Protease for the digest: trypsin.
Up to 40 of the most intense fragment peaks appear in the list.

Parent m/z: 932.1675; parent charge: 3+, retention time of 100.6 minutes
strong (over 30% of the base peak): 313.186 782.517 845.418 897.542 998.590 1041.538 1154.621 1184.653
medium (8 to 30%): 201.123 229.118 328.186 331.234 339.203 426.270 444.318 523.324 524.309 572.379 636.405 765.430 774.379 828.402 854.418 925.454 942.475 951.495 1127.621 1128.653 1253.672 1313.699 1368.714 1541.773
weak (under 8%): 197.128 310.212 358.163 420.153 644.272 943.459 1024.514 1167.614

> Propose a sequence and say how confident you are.
#1 ALQISM[Oxidation]NAPVLVDLEGETDPLQIAIK (0.99)

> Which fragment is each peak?
782.517 y(7); 1184.653 y(11); 845.418 b(8); 1041.538 b(10); 998.590 y(9); 1154.621 b(11); 897.542 y(8); 313.186 b(3); 331.234 y(3); 828.402 b(8)-NH3; 524.309 internal-PVLVD; 339.203 internal-PLQ; 444.318 y(4); 328.186 internal-LVD; 1313.699 y(12); 942.475 b(9); 201.123 internal-IS; 1127.621 y(10); 426.270 b(4); 229.118 internal-DL; 925.454 b(9)-NH3; 1368.714 b(13); 774.379 b(7); 523.324 internal-PLQIA; 1253.672 b(12); 572.379 y(5); 636.405 internal-PLQIAI; 1024.514 b(10)-NH3; 1167.614 y(11)-NH3; 197.128 internal-PV; 420.153 internal-SM[Oxidation]NA; 310.212 internal-PVL; 358.163 internal-DLE

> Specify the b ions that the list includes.
b3, b4, b7, b8, b9, b10, b11, b12 and b13.

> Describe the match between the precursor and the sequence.
The m/z calculates to 932.1684, so the error is -1.0 ppm.

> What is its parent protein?
Uncharacterized protein (SMACR_00129, A0A8S8ZQS9), residues 105 to 130.